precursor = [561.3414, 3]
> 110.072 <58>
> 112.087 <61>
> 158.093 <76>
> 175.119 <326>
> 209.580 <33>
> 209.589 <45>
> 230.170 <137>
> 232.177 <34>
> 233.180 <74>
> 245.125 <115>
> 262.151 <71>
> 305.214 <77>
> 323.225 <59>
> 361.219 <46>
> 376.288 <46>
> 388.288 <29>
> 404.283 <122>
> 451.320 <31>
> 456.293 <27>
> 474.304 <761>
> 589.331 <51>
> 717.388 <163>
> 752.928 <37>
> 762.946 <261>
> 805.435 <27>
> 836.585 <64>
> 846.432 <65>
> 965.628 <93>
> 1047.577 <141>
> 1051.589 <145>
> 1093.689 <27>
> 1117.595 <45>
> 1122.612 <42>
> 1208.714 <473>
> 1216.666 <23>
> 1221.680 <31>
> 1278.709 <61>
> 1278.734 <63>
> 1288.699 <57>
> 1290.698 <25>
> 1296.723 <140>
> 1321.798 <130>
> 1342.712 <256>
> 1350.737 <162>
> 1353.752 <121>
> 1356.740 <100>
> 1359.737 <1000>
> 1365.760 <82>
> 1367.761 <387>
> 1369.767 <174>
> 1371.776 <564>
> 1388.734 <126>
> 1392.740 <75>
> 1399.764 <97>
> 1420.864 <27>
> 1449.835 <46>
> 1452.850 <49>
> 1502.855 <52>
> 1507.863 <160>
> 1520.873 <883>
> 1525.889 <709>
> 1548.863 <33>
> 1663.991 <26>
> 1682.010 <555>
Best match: [+304.2071]-VK[+304.2071]EQDLVSR
Posterior probability: 99%
Other candidates: none close
Monoisotopic mass: 1681.0020 Da; Error: +0.2 ppm; Bonds covered: 8 of 8; Protein match: Titin (TTN, Q8WZ42); Measured neutral mass: 1681.002 Da; Order taken from the database: none
What each peak is:
> 110.072 <58> none
> 112.087 <61> imm R-17
> 158.093 <76> y1-17
> 175.119 <326> y1
> 209.580 <33> none
> 209.589 <45> none
> 230.170 <137> none
> 232.177 <34> none
> 233.180 <74> none
> 245.125 <115> y2-17
> 262.151 <71> y2
> 305.214 <77> intact tag
> 323.225 <59> none
> 361.219 <46> y3
> 376.288 <46> a1
> 388.288 <29> none
> 404.283 <122> b1
> 451.320 <31> none
> 456.293 <27> y4-18
> 474.304 <761> y4
> 589.331 <51> y5
> 717.388 <163> y6
> 752.928 <37> none
> 762.946 <261> none
> 805.435 <27> internal-K[+304.2071]EQD
> 836.585 <64> b2
> 846.432 <65> y7
> 965.628 <93> b3
> 1047.577 <141> none
> 1051.589 <145> none
> 1093.689 <27> b4
> 1117.595 <45> none
> 1122.612 <42> none
> 1208.714 <473> b5
> 1216.666 <23> none
> 1221.680 <31> none
> 1278.709 <61> none
> 1278.734 <63> y8
> 1288.699 <57> none
> 1290.698 <25> none
> 1296.723 <140> none
> 1321.798 <130> b6
> 1342.712 <256> none
> 1350.737 <162> none
> 1353.752 <121> none
> 1356.740 <100> none
> 1359.737 <1000> none
> 1365.760 <82> none
> 1367.761 <387> none
> 1369.767 <174> none
> 1371.776 <564> none
> 1388.734 <126> none
> 1392.740 <75> none
> 1399.764 <97> none
> 1420.864 <27> b7
> 1449.835 <46> none
> 1452.850 <49> none
> 1502.855 <52> none
> 1507.863 <160> none
> 1520.873 <883> none
> 1525.889 <709> none
> 1548.863 <33> none
> 1663.991 <26> none
> 1682.010 <555> p

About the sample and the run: Sample organism: Homo sapiens. Enzyme used for proteolysis: trypsin. Mass spectrometer: Q Exactive HF-X. These are deconvoluted peaks, so an ion of higher charge, the precursor included, can appear at its 1+ m/z.